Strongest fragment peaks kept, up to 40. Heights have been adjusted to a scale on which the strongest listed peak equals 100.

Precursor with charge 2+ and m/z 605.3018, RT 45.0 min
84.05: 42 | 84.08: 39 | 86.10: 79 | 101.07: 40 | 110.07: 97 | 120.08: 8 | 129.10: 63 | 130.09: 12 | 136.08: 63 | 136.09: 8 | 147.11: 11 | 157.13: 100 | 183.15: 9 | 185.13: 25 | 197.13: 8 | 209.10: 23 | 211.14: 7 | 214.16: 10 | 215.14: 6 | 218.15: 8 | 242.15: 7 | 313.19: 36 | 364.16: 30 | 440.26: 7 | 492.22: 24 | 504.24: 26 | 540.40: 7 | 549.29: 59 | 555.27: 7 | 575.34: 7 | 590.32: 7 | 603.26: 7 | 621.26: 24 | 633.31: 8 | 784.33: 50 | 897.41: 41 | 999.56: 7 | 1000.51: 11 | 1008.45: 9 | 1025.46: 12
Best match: AIQLYEQGC(cam)K
Confidence: near certain, 99%
Modified residues: carbamidomethylation on C9
Molecular formula: C52H84N14O17S
Theoretical neutral mass: 1208.5860 Da
Matched intensity: 72%
Cleavages seen: 7 of 9
Protein's organism: Helicobacter pylori
Fragment assignments: E-H2O immonium at 84.05, K-NH3 immonium at 84.08, L/I immonium at 86.10, Q immonium at 101.07, y1-H2O at 129.10, y1-NH3 at 130.09, Y immonium at 136.08, y1 at 147.11, a2 at 157.13, b2 at 185.13, int. IQ-CO at 214.16, int. IQ at 242.15, b3 at 313.19, y3 at 364.16, y4 at 492.22, y8-H2O++ at 504.24, y5-H2O at 603.26, y5 at 621.26, y6 at 784.33, y7 at 897.41, y8-NH3 at 1008.45, y8 at 1025.46

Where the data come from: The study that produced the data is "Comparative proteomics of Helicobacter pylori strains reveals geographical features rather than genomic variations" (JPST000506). Sample details: organism: Helicobacter pylori. The proteins underwent trypsin digestion.